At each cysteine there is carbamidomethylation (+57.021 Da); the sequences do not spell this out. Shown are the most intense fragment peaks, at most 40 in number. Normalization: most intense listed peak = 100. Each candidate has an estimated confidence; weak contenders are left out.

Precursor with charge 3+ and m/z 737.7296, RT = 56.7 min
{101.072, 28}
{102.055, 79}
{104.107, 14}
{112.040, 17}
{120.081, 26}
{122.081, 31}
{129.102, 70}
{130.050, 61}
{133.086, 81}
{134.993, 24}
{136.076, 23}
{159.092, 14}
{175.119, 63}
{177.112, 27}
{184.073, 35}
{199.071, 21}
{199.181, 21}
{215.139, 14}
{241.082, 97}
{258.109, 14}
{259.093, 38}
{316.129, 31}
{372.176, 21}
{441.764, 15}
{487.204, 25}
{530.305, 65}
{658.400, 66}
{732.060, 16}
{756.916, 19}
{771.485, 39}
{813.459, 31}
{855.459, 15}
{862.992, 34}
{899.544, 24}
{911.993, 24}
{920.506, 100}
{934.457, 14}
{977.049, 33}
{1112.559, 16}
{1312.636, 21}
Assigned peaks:
mz,ion
101.072,imm. Q
102.055,a1
130.050,b1
175.119,y1
241.082,b2-H2O
258.109,QE internal
259.093,b2
372.176,b3
441.764,y7-NH3^2+
487.204,b4
530.305,y4
658.400,y5
732.060,precursor-NH3^3+
756.916,y12^2+
771.485,y6
813.459,y13^2+
855.459,b7
862.992,y14^2+
899.544,y7
911.993,y15-NH3^2+
920.506,y15^2+
977.049,y16^2+
1112.559,b9
1312.636,b11
First choice: [Acetyl]-SELDVLRQEAEQLKNQIR
Confidence in the match: 99%

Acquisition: Sample from Macrostomum lignano. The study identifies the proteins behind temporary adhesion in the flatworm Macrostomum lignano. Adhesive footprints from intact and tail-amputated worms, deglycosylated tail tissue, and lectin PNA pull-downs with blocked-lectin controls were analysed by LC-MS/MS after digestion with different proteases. Conditions of this sample: strain: DV1. Digestion was done with trypsin. Fragmentation: HCD; instrument: Q Exactive.